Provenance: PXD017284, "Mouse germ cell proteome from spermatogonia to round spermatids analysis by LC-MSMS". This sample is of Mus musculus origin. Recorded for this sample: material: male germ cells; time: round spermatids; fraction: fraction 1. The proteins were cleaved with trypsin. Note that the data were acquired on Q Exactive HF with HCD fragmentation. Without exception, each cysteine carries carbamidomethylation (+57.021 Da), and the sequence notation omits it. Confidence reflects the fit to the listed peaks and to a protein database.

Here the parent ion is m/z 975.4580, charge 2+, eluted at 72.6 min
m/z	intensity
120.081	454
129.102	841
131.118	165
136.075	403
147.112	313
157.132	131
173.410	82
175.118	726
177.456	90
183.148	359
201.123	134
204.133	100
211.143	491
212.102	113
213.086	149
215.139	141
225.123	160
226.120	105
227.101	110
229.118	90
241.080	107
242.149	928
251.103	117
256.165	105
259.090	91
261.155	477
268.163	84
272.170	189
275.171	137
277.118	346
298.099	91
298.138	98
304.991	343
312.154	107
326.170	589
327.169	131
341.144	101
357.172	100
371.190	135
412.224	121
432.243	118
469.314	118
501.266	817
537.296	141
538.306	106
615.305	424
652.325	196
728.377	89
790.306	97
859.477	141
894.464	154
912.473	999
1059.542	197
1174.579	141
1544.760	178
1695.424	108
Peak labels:
120.081 F immonium
129.102 y1-H2O+
147.112 y1+
204.133 y2+
225.123 b2-NH3+
242.149 b2+
275.171 y3+
298.138 PEA internal
341.144 NPE internal
501.266 y5+
615.305 y6+
894.464 y9-H2O+
912.473 y9+
1059.542 y10+
1174.579 y11+
Rank 1: LQFEEEDFPSLNPEAGK
How sure: firm, 98%
Modifications: none | Formula: C87H128N20O31 | Calculated mass: 1948.9054 Da | Share of listed intensity explained: 43% | Bond coverage: 9 of 16 | Protein's organism: Mus musculus | Observed mass: 1948.901 Da | Residues whose order the peaks leave open: L1-Q2, F3-E6, P9-L11, P13-E14